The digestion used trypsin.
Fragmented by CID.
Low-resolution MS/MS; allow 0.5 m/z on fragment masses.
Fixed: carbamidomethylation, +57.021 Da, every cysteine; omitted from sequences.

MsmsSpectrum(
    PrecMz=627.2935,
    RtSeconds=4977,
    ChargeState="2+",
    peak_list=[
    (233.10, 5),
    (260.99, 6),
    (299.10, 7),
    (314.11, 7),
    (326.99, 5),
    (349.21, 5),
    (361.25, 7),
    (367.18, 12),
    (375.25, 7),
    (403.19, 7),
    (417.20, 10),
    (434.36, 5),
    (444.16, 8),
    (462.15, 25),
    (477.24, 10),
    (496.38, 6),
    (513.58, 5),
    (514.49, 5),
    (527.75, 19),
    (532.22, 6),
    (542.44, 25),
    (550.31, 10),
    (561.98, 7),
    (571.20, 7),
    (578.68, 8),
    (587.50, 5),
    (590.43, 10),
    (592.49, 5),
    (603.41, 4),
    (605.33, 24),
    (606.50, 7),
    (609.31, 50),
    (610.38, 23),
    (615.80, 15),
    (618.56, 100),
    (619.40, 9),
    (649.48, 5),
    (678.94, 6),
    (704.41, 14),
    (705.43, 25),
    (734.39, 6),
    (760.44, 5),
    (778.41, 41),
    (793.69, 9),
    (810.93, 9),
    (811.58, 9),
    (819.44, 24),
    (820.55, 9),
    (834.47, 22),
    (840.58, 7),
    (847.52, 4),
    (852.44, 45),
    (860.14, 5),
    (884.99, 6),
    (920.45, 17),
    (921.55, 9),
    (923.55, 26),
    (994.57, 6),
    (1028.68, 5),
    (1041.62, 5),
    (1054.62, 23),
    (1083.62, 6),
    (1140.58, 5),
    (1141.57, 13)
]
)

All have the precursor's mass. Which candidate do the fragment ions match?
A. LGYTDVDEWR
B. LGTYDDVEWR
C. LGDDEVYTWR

A, LGYTDVDEWR. Number of matched b and y ions: 11 for A, 8 for B and 6 for C.

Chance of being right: 0.99
Peak assignments:
618.56 → precursor-H2O++
542.44 → y8++
605.33 → y4
819.44 → y6
920.45 → y7
704.41 → y5
550.31 → b5
417.20 → b4-H2O
921.55 → y7 M+1
820.55 → y6 M+1
361.25 → y2
606.50 → y4 M+1
1083.62 → y8
532.22 → b5-H2O
1140.58 → y9
649.48 → b6